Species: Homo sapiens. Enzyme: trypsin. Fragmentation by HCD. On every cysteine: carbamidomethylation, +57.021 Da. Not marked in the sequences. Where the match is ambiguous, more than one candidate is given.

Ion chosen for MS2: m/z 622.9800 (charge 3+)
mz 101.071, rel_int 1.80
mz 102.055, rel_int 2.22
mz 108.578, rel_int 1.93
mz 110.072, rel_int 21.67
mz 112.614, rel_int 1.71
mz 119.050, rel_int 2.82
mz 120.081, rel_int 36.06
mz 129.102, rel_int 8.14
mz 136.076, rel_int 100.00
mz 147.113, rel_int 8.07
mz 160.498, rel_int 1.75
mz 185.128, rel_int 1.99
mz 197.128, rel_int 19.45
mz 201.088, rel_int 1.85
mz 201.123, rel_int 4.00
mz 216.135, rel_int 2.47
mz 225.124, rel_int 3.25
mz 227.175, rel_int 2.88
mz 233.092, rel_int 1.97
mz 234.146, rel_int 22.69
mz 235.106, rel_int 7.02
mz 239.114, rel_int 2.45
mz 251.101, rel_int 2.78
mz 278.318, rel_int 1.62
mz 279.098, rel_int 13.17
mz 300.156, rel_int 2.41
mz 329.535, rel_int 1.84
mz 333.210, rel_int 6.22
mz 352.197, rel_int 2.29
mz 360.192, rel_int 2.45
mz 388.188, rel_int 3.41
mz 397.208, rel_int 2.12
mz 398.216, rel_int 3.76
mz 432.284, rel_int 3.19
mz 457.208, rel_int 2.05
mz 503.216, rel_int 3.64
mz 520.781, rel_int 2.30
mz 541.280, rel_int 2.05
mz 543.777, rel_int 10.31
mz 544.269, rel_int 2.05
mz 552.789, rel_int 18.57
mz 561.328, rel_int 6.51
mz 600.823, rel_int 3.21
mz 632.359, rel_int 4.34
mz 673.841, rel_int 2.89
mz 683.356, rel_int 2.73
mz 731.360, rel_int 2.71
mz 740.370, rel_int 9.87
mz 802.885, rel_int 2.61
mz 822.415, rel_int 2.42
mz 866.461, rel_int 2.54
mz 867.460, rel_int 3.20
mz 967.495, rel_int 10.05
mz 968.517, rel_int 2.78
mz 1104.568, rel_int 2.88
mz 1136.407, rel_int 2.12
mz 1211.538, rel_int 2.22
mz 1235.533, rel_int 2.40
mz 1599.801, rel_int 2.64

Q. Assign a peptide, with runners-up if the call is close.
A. (pyro)-QLYDFIHTSFAEVVSK, firm

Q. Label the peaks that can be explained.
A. imm. Q at 101.071; imm. E at 102.055; imm. H at 110.072; imm. F at 120.081; y1-H2O+ at 129.102; imm. Y at 136.076; y1+ at 147.113; a2+ at 197.128; AE internal at 201.088; y2-H2O+ at 216.135; b2+ at 225.124; y2+ at 234.146; SF internal at 235.106; HT internal at 239.114; YD-CO internal at 251.101; YD internal at 279.098; AEV internal at 300.156; y3+ at 333.210; IHT internal at 352.197; a3+ at 360.192; b3+ at 388.188; y4+ at 432.284; b4+ at 503.216; y10-H2O++ at 543.777; y10-NH3++ at 544.269; y10++ at 552.789; y5+ at 561.328; y11-NH3++ at 600.823; y6+ at 632.359; y13-H2O++ at 731.360; y13++ at 740.370; y8+ at 866.461; y9+ at 967.495; y10+ at 1104.568

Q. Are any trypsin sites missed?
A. It has none.

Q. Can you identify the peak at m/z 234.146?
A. Peak at m/z 234.146, assigned y2+: the last 2 residues (SK), charge 1+.

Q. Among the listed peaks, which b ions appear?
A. b2, b3 and b4.